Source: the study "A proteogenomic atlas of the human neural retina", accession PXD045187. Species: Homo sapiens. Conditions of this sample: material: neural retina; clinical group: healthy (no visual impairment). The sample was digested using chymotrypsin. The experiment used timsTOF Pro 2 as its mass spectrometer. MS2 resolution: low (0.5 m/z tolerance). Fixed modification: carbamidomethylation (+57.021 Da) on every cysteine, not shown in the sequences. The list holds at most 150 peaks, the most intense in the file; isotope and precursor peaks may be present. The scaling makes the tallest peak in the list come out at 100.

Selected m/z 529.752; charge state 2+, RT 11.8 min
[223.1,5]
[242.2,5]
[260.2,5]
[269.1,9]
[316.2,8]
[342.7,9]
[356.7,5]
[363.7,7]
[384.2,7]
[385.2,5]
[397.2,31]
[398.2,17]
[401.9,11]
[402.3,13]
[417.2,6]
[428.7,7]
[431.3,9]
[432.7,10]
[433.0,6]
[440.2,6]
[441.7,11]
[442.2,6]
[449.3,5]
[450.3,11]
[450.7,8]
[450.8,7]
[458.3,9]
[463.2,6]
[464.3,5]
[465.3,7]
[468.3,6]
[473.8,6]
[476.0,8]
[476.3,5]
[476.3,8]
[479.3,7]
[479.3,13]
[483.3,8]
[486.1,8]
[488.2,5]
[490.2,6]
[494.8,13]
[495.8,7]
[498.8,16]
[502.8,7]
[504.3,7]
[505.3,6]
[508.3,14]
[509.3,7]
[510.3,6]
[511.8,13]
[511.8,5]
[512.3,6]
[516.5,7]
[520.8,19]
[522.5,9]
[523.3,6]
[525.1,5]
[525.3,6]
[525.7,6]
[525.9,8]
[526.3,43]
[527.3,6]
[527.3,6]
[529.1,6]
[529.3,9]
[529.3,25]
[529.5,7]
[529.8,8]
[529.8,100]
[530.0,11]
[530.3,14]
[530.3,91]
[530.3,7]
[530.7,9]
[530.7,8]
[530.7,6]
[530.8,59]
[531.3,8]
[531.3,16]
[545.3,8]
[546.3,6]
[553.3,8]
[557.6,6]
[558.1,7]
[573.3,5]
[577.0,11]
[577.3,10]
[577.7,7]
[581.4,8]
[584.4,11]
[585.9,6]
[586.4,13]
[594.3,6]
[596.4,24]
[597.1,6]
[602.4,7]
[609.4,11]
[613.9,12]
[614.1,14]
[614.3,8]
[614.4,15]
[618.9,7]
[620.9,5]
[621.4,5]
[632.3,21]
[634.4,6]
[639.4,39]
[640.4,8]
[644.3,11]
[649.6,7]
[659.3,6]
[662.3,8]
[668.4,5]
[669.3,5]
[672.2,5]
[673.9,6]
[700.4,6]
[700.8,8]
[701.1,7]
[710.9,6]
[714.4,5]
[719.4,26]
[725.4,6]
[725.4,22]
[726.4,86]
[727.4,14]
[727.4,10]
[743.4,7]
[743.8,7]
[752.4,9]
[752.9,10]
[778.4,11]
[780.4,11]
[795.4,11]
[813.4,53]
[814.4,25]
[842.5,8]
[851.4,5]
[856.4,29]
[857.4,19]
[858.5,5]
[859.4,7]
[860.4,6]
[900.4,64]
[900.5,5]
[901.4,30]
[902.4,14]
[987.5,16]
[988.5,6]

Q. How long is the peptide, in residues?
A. Its length is 10 residues.

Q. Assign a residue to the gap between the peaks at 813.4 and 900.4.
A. Spacing 87.0 -> serine (S), residue mass 87.0.

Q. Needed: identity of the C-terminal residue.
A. Residue: tyrosine (Y).

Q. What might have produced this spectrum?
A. ASSSSLEKSY
P(correct): 99%

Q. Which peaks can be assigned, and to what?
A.
y6 726.4
y8 900.4
y7 813.4
y4 526.3
y5 639.4
y3 397.2
y7 isotope 814.4
parent-H2O++ 520.8
y9 987.5
y4-H2O 508.3
y6 isotope 727.4
b7-H2O 644.3
y7-H2O 795.4
y2 269.1
b7 662.3
y5 isotope 640.4
b9-H2O 859.4
y4 isotope 527.3
y9 isotope 988.5
y5-H2O 621.4

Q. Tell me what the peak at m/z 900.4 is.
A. mz=900.4; ion=y8; description=the last 8 residues (SSSLEKSY), charge 1+

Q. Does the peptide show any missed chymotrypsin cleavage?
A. missed=1; after L6.

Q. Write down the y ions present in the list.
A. y2, y3, y4, y5, y6, y7, y8 and y9.

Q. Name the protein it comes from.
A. Actin, cytoplasmic 2 (ACTG1, P63261), residues 231 to 240 (not unique: other genes encoding it, 9).